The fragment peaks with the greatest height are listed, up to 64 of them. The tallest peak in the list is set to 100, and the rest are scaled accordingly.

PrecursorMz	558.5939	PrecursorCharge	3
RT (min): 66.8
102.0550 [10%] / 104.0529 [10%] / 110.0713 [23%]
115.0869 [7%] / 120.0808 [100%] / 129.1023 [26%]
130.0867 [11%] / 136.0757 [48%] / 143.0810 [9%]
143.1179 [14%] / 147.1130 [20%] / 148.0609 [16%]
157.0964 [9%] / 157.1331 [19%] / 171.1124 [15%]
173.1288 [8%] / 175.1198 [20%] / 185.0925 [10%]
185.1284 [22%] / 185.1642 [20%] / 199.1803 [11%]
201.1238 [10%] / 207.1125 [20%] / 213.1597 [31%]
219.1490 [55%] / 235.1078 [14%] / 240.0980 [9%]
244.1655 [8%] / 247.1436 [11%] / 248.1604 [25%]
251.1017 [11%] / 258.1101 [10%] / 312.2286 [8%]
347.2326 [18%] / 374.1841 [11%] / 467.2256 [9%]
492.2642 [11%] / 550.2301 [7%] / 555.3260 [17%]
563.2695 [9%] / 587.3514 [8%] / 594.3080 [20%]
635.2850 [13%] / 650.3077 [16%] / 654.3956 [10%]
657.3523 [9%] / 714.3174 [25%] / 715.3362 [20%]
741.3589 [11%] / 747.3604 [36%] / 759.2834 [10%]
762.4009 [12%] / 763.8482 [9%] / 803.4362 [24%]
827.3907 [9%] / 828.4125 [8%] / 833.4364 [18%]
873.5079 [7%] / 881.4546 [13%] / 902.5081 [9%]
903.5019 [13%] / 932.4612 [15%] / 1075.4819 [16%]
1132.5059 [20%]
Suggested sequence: FVASHGPC(cam)APSMAWR (prob. 0.99)
Mods: carbamidomethylation on C8; Theoretical neutral mass: 1672.7603 Da; Mass error: -0.2 ppm; Backbone bonds with an ion: 9 of 14; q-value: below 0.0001; Neutral mass: 1672.760 Da; Stretches of unproven order: A3-S4, P7-A9, M12-W14
Peak annotations:
M immonium 104.05
H immonium 110.07
F immonium 120.08
y1 175.12
a2 219.15
b2 247.14
y6²⁺ 374.18
y4 563.27
y11²⁺ 635.29
y5 650.31
y13²⁺ 714.32
y6 747.36
y14²⁺ 763.85
y9 1075.48
y10 1132.51

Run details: The protease here was trypsin. The instrument was Orbitrap Exploris 480, and the fragmentation method was HCD.